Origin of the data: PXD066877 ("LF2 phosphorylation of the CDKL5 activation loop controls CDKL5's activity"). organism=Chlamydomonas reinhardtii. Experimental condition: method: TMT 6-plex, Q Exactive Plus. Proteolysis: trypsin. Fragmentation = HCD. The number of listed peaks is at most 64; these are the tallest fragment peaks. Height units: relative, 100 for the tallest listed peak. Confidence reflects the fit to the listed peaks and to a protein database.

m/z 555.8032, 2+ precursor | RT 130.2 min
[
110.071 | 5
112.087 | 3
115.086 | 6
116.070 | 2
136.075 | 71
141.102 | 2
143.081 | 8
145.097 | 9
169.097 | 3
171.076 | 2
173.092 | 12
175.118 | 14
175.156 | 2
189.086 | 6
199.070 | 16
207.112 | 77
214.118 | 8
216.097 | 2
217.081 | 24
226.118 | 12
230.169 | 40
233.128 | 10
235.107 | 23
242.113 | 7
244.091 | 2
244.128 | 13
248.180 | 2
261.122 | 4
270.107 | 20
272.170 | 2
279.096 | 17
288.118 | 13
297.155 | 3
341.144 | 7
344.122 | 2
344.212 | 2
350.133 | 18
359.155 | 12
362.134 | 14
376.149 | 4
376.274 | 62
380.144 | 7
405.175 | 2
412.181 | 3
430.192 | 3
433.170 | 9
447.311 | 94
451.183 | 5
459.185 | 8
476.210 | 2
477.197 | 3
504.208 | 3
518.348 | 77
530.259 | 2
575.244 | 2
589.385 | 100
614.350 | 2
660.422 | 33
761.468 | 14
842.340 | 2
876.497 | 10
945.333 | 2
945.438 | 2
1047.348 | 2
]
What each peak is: y1 +K[+229.1629] at 376.274, y2 +A at 447.311, y3 +A at 518.348, y4 +A at 589.385, y5 +A at 660.422, y6 +T at 761.468, y7 +D at 876.497, b2 +AY at 235.107, b3 +D at 350.133, b4 +T at 451.183, b4-H2O at 433.170, b5-H2O at 504.208, b6-H2O at 575.244, a2 at 207.112, int. AA-CO at 115.086, int. AA at 143.081, int. TA-CO at 145.097, int. TA at 173.092, int. DT-CO at 189.086, int. DT-H2O at 199.070, int. AAA at 214.118, int. DT at 217.081, int. TAA-H2O at 226.118, int. TAA at 244.128, int. DTA-H2O at 270.107, int. YD at 279.096, int. DTA at 288.118, int. DTAA at 359.155, int. YDT-H2O at 362.134, int. YDT at 380.144, imm Y at 136.075, whole tag at 230.169
Best match: AYDTAAAAK[+229.1629] (near certain)
PTMs: a TMT 6/10/11-plex tag on K9
Molecular formula: C46[13C]4H80N11[15N]O16
Calculated monoisotopic mass: 1109.5920 Da
Intensity explained: 88%
Bond coverage: 7 of 8
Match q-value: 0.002
Species: Chlamydomonas reinhardtii
Precursor neutral mass: 1109.592 Da
Order taken from the database: A1-Y2